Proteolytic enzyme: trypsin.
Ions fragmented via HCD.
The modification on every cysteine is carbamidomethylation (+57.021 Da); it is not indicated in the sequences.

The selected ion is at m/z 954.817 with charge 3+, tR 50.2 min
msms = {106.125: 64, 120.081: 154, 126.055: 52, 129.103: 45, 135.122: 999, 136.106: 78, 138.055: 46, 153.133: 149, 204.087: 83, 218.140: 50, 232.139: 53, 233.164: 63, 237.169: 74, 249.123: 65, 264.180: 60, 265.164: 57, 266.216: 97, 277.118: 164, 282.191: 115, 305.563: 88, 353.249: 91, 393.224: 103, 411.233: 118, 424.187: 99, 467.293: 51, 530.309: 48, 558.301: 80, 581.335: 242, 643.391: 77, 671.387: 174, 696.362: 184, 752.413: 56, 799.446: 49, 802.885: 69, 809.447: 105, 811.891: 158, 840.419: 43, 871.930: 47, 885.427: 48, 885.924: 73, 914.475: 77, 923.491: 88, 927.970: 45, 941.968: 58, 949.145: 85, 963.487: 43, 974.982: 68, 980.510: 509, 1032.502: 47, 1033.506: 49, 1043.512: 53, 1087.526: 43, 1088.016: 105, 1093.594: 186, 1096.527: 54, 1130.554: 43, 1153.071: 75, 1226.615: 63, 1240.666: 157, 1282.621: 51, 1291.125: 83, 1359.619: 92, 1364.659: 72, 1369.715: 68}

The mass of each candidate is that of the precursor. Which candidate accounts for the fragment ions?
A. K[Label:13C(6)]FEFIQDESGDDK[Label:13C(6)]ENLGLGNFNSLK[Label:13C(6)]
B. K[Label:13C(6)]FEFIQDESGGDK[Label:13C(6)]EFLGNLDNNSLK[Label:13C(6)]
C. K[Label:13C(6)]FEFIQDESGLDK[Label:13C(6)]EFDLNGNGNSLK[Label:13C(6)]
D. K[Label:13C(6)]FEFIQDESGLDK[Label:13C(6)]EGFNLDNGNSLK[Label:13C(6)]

B.

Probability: 0.99
Assignments: imm. F at 120.081; y1-H2O at 135.122; y1-NH3 at 136.106; y1 at 153.133; int. FE-CO at 249.123; b2-H2O at 264.180; b2-NH3 at 265.164; y2 at 266.216; int. FE at 277.118; b2 at 282.191; y3 at 353.249; b3-H2O at 393.224; b3 at 411.233; int. FEF at 424.187; y4 at 467.293; a4 at 530.309; b4 at 558.301; y5 at 581.335; a5 at 643.391; b5 at 671.387; y6 at 696.362; y13^2 at 752.413; b6 at 799.446; b14-H2O^2 at 802.885; y7 at 809.447; b14^2 at 811.891; b15^2 at 885.427; b15^2 M+1 at 885.924; b7 at 914.475; y8 at 923.491; b16^2 at 941.968; parent-NH3^3 at 949.145; y9-NH3 at 963.487; y18^2 at 974.982; y9 at 980.510; y19^2 at 1032.502; b8 at 1043.512; y20-H2O^2 at 1087.526; y20-NH3^2 at 1088.016; y10 at 1093.594; y20^2 at 1096.527; b9 at 1130.554; y21^2 at 1153.071; y22^2 at 1226.615; y11 at 1240.666; y23-NH3^2 at 1282.621; y23^2 at 1291.125; b12 at 1359.619; y24^2 at 1364.659; y12 at 1369.715